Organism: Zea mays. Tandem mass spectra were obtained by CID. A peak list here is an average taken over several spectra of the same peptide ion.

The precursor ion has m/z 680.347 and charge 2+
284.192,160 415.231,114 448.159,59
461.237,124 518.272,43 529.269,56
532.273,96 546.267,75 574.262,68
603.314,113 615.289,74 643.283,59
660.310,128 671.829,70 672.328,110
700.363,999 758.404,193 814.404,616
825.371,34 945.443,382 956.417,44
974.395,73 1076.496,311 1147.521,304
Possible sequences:
- LVAMMNPAAGAASR [99%]
Calculated monoisotopic mass: 1358.6799 Da | Intensity explained: 91% | Residues the ladder does not order: L1-V2, G10-R14
Explained peaks: {"700.36": "y8", "814.40": "y9", "945.44": "y10", "1076.50": "y11", "1147.52": "y12", "284.19": "b3", "660.31": "b6", "461.24": "y5", "415.23": "b4", "603.31": "y7", "672.33": "p-NH3++ isotope", "532.27": "y6", "546.27": "b5", "615.29": "y13-NH3++", "671.83": "p-NH3++", "574.26": "y12++", "643.28": "b6-NH3", "448.16": "AMMN internal", "518.27": "a5"}